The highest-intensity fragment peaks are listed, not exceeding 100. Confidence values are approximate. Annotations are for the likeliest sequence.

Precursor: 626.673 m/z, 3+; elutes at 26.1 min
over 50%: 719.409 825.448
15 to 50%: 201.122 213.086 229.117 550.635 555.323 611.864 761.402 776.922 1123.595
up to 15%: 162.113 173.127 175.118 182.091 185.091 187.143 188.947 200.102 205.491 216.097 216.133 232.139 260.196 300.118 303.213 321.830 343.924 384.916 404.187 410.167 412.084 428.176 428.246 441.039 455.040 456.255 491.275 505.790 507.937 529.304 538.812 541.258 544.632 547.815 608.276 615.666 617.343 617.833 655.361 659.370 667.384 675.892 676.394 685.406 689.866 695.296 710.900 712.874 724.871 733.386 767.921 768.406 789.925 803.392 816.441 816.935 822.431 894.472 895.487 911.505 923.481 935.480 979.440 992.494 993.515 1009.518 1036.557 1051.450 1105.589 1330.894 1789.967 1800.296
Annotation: 303.213 = y2; 529.304 = y4; 685.406 = y5; 911.505 = y7; 456.255 = y7++; 505.790 = y8++; 555.323 = y9++; 611.864 = y10++; 675.892 = y11++; 719.409 = y12++; 776.922 = y13++; 825.448 = y14++; 550.635 = y14+++; 229.117 = b2; 894.472 = y7-NH3; 667.384 = y11-NH3++; 710.900 = y12-NH3++; 767.921 = y13-H2O++; 768.406 = y13-NH3++; 816.441 = y14-H2O++; 816.935 = y14-NH3++; 201.122 = a2; 185.091 = internal-PD-CO; 213.086 = internal-PD; 216.097 = internal-SQ; 300.118 = internal-PDS; 428.176 = internal-PDSQ; 428.246 = internal-SQIV; 541.258 = internal-PDSQI
Candidate sequences: {"VEPDSQIVVPERPERK": "99%"}
Modified residues: none | Calculated mass: 1877.0007 Da | Bond coverage: 11 of 15 | Organism: Flavobacterium johnsoniae | Residues the ladder does not order: V1-E2, P10-E11, P13-E14, R15-K16
Apparently also in the isolation window: KSLTYAAQELK (2+, m/z 626.35): 216.133 = b2; 260.196 = y2; 659.370 = y6; 822.431 = y7; 923.481 = y8; 992.494 = b9; 1036.557 = y9; 1105.589 = b10; 1123.595 = y10

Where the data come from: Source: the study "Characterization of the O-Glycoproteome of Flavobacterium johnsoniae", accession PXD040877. The sample originates from Flavobacterium johnsoniae UW101. Experimental condition: strain: UW101; extract: SDS-PAGE gel bands, trypsin digest. The protease used was trypsin. The instrument in this experiment was Orbitrap Fusion Lumos.